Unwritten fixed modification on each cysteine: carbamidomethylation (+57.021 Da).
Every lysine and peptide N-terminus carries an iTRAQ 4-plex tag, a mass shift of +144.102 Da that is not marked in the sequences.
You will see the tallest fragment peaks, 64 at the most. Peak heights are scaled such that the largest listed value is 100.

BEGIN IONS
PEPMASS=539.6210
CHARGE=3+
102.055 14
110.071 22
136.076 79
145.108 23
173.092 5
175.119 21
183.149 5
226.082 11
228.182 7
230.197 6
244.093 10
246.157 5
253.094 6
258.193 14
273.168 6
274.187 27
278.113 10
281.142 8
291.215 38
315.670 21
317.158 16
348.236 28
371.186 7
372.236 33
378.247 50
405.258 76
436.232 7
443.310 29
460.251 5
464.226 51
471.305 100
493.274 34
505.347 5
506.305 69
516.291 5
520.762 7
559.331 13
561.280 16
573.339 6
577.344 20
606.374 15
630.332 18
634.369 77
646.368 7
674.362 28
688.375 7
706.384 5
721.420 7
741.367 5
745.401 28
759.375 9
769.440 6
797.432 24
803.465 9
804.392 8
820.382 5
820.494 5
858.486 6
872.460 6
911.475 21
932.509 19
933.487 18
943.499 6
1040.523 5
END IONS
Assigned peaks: b3 at 464.226, y2 at 378.247, y1 at 291.215, y3 at 493.274, b6 at 745.401, b5 at 674.362, y1-NH3 at 274.187, whole tag at 145.108, imm H at 110.071, y4²⁺ at 315.670, y4 at 630.332, b2 at 317.158, b4 at 561.280, imm E at 102.055, y5 at 759.375, a3 at 436.232, y5-H2O²⁺ at 371.186, a5 at 646.368, b7 at 858.486, y7 at 943.499, y6 at 872.460, y5-H2O at 741.367
First choice: GDFPIALEHDSK
ID confidence: 99%
Not ruled out: none
Elemental formula: C67[13C]6H113N17[15N]2O22
Precursor mass error: -2.3 ppm
Bond coverage: 10 of 11
Measured neutral mass: 1615.841 Da
Order taken from the database: G1-D2

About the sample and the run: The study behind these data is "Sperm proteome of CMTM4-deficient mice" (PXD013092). Derived from Mus musculus. The sample: material: sperm; itraq mix: Cmtm4 knockout and wild type. Digestion: trypsin. The instrument was Q Exactive.